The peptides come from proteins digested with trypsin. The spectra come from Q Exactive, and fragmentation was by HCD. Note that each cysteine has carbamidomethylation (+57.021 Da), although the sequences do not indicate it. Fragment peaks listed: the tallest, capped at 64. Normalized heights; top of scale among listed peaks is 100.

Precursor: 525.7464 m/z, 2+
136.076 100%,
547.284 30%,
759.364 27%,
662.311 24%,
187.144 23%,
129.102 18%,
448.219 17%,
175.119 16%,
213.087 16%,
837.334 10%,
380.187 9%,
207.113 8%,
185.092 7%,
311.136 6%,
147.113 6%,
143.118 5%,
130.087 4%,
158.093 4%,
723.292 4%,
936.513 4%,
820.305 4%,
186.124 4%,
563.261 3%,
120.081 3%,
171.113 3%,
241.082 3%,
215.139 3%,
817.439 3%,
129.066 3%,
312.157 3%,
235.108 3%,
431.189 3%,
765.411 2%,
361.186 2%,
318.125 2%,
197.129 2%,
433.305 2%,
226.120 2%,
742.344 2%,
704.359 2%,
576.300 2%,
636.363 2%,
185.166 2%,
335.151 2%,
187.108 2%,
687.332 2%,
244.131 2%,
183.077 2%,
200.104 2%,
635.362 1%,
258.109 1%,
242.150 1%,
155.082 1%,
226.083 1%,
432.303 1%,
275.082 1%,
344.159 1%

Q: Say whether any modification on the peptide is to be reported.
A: Nope.

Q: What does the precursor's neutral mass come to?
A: Computed: 1049.478 Da. Method: (m/z − 1.00728) × 2.

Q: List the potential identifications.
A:
#1 AGYPDVSGER, probability 0.99

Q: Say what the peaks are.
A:
* 175.119 = y1
* 361.186 = y3
* 448.219 = y4
* 547.284 = y5
* 662.311 = y6
* 759.364 = y7
* 380.187 = y7++
* 129.066 = b2
* 158.093 = y1-NH3
* 344.159 = y3-NH3
* 431.189 = y4-NH3
* 742.344 = y7-NH3
* 185.092 = int(PD-CO)
* 187.108 = int(VS)
* 213.087 = int(PD)
* 226.120 = int(VSG-H2O)
* 244.131 = int(VSG)
* 312.157 = int(PDV)
* 136.076 = Y immonium